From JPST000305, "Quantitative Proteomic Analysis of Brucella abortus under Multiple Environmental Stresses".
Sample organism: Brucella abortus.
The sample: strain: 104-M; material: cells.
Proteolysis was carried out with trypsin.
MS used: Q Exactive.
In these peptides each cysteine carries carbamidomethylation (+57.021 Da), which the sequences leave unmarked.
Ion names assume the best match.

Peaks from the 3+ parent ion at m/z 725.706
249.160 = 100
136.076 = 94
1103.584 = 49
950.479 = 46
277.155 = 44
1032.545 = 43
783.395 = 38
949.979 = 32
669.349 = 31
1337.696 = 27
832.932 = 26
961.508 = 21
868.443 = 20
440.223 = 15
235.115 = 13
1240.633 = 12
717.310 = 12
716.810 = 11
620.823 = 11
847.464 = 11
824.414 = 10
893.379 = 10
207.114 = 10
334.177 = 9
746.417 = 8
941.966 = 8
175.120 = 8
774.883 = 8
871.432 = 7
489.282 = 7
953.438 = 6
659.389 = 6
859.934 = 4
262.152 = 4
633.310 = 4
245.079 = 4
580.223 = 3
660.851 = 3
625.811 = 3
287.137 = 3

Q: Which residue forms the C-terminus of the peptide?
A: Arginine, symbol R.

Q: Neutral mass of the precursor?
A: With 1.00728 as the proton mass, (m/z − 1.00728) × 3 = 2174.096 Da.

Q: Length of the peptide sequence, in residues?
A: 21 residues long.

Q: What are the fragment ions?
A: y1 at 175.120, y2 at 262.152, y4 at 489.282, y6 at 659.389, y7 at 746.417, y8 at 847.464, y9 at 961.508, y10 at 1032.545, y11 at 1103.584, y12 at 1240.633, y12(2+) at 620.823, y13 at 1337.696, y13(2+) at 669.349, y16(2+) at 783.395, y17(2+) at 832.932, y18(2+) at 868.443, y19(2+) at 949.979, b2 at 277.155, b3 at 440.223, y16-NH3(2+) at 774.883, y17-NH3(2+) at 824.414, y18-NH3(2+) at 859.934, a2 at 249.160, internal ANT at 287.137, internal YAV at 334.177, imm Y at 136.076, y19(2+) isotope at 950.479

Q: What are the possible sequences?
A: YIYAVGGNPHAANTSGINISR
Chance of being right: 99%